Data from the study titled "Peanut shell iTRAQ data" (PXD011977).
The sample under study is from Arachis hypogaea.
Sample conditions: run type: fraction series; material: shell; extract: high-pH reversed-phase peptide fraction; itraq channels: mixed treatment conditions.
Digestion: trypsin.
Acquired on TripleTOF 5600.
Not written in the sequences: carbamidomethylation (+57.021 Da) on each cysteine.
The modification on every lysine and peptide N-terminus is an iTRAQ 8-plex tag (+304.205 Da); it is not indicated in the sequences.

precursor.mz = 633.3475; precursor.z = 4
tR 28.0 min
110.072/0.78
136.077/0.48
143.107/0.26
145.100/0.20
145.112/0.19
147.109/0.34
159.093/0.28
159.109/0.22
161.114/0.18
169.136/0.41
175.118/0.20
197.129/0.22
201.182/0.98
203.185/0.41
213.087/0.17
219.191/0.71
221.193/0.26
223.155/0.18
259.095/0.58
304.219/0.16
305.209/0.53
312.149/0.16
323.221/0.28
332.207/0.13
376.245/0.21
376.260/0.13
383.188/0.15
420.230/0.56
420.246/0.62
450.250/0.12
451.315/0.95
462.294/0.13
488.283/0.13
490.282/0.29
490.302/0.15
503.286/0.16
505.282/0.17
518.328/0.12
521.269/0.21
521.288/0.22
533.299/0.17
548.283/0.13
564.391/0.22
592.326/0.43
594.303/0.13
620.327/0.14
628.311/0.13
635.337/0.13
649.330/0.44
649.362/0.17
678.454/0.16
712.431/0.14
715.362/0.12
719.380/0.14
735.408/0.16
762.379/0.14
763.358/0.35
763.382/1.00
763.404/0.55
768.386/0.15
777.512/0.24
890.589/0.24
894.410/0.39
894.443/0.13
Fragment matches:
ion	m/z
y1 +K	451.32
y2 +L	564.39
y3 +N	678.45
y4 +V	777.51
y5 +I	890.59
b1 +D	420.25
b2 +T	521.29
b3 +A	592.33
b5 +GN	763.38
b6 +M	894.44
b2-H2O	503.29
immonium H	110.07
Sequence: DTAGNMVDPVAQHIVNLK
Chance of being right: 99%
Modified residues: only the fixed ones | Elemental formula: C96[13C]14H184N30[15N]2O33S | Monoisotopic mass: 2529.3835 Da | Matched intensity: 28% | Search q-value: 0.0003 | Species: Arachis hypogaea | Observed mass: 2529.361 Da | Order not shown by the fragments: G4-N5, V7-H13